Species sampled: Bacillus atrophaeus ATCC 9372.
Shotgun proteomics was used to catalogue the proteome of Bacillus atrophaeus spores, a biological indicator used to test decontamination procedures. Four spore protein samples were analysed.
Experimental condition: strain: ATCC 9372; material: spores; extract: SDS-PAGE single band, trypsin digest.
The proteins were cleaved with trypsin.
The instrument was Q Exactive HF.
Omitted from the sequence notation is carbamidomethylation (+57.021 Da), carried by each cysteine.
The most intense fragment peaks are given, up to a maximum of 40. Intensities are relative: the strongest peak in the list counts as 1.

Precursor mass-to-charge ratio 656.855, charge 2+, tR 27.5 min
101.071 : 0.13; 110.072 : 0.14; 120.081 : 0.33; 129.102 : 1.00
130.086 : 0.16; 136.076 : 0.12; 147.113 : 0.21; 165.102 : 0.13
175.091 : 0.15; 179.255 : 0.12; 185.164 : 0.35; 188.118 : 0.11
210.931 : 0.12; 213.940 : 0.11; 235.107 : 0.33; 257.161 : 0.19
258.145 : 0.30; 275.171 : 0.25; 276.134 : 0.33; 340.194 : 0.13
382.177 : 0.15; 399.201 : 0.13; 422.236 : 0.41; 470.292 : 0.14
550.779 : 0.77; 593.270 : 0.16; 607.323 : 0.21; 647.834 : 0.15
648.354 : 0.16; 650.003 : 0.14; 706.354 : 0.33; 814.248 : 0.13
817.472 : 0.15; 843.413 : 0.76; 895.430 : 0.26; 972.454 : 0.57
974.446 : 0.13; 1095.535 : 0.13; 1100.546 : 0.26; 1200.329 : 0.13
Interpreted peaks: {"550.779": "y9++", "843.413": "y7+", "972.454": "y8+", "185.164": "a2+", "706.354": "y6+", "1100.546": "y9+", "607.323": "y10++", "593.270": "y5+", "110.072": "imm H", "470.292": "b4+"}
Assignment: VIKEHLMTGER
Assignment confidence: 99%
Runners-up: none
Monoisotopic mass: 1311.6969 Da | Share of listed intensity explained: 37% | Backbone bonds with an ion: 6 of 10 | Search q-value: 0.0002 | Protein match: YkhA (BATR1942_04200, A0ABN3Z8I7) | Position in protein: 96-106 | Organism: Bacillus atrophaeus | Stretches of unproven order: M7-R11